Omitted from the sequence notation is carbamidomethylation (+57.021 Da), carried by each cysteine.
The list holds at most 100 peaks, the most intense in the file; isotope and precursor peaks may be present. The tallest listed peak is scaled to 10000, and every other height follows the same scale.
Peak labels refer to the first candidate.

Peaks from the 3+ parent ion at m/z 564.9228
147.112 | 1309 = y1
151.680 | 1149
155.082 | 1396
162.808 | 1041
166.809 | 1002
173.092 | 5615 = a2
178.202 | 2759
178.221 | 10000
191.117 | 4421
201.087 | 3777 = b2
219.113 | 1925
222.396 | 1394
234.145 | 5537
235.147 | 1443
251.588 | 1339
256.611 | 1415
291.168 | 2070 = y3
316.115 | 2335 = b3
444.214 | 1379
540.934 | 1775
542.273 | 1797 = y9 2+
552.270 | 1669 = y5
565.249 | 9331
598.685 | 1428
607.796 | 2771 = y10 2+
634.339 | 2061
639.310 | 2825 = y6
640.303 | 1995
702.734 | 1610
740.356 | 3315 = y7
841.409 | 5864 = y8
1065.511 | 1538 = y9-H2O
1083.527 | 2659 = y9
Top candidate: AEDYMK[+114.0429]TTSNFSGK (prob. 0.99)
Mods: a diglycine remnant of ubiquitin on K6
Molecular formula: C71H109N19O27S
Calculated mass: 1691.7461 Da
Share of listed intensity explained: 41%
Bond coverage: 10 of 13
Source protein: Ribosome quality control complex subunit NEMF (NEMF, O60524)
Residues: 232-245
Residues the ladder does not order: A1-E2, N10-F11, S12-G13

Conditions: Sample origin: Homo sapiens. Experimental condition: strain: HEK293T; material: cells; genotype: mysterin RING finger mutant (H4014N) overexpression; extract: K-ε-GG ubiquitin remnant peptide enrichment. Cleaved with trypsin. The mass spectrometer used was Orbitrap Fusion Lumos, with HCD as the fragmentation method.